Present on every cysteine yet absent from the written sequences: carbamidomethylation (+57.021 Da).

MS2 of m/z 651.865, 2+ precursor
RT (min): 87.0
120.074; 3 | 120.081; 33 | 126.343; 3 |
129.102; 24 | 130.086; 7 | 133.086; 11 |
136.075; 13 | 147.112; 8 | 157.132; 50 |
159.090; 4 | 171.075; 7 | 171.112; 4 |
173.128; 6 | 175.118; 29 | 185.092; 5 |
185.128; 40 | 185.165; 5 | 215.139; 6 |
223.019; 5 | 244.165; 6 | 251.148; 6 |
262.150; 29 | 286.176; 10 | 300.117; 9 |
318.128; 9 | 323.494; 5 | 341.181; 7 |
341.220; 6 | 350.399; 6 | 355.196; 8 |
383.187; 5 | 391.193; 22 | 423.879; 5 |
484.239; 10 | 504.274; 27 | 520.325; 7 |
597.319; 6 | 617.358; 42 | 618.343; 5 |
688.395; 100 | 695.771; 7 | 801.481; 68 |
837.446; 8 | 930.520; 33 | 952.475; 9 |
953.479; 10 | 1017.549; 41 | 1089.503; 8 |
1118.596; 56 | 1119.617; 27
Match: ALTSEIALLQ[Deamidated]SR (confidence 99%)
Formula: C56H99N15O20; Theoretical neutral mass: 1301.7191 Da; Matched intensity: 69%; Cleavages seen: 10 of 11; From protein: Dolichyl-diphosphooligosaccharide--protein glycosyltransferase subunit 1 (RPN1, P04843); Neutral mass: 1301.715 Da
Identified fragments: 157.13 a2; 175.12 y1; 185.13 b2; 215.14 int LT; 262.15 y2; 286.18 b3; 300.12 int TSE-H2O; 318.13 int TSE; 355.20 b4-H2O; 391.19 y3; 484.24 b5-H2O; 504.27 y4; 597.32 b6-H2O; 617.36 y5; 688.40 y6; 801.48 y7; 930.52 y8; 1017.55 y9; 1118.60 y10

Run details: Organism of origin: Homo sapiens. Experimental condition: run type: fraction series; strain: HEK293; material: cells; dose: 1 mg peptide; fraction: 04. The digestion used trypsin. Fragmentation used: HCD.